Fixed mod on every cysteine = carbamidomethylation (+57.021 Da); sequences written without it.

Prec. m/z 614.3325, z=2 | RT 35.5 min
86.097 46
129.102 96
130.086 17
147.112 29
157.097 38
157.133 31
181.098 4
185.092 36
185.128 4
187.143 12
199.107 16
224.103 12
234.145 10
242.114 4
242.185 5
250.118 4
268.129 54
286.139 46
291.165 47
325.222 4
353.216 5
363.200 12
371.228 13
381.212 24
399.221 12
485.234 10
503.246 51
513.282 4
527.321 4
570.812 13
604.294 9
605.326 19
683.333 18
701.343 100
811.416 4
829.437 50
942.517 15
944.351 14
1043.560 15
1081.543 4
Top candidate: SPTIKPTPDGSK
Probability: 0.99
Alternative assignments: none
Mods: none
Elemental formula: C53H90N14O19
Mass error: -0.2 ppm
Matched intensity: 89%
Species: Danio rerio
Measured neutral mass: 1226.650 Da
Order taken from the database: P8-D9
Assigned peaks: 147.112 (y1 +K), 234.145 (y2 +S), 291.165 (y3 +G), 503.246 (y5 +PD), 604.294 (y6 +T), 701.343 (y7 +P), 829.437 (y8 +K), 942.517 (y9 +I), 1043.560 (y10 +T), 570.812 (y11^2 +P), 185.092 (b2 +SP), 286.139 (b3 +T), 399.221 (b4 +I), 527.321 (b5 +K), 1081.543 (b11), 129.102 (y1-H2O), 130.086 (y1-NH3), 485.234 (y5-H2O), 683.333 (y7-H2O), 811.416 (y8-H2O), 513.282 (y10-H2O^2), 268.129 (b3-H2O), 381.212 (b4-H2O), 157.097 (a2), 371.228 (a4), 605.326 (p-H2O^2), 181.098 (int(PT-H2O)), 199.107 (int(PT)), 242.185 (int(IK)), 86.097 (Imm-L/I)

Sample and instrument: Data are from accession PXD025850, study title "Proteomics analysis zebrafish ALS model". Sample species: Danio rerio. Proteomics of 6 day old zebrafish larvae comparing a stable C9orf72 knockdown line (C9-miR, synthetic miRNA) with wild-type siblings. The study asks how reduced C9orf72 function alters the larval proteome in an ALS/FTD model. Conditions of this sample: material: whole larvae; time: 6 days post fertilization. The proteins were cleaved with trypsin. Note that the instrument was Q Exactive.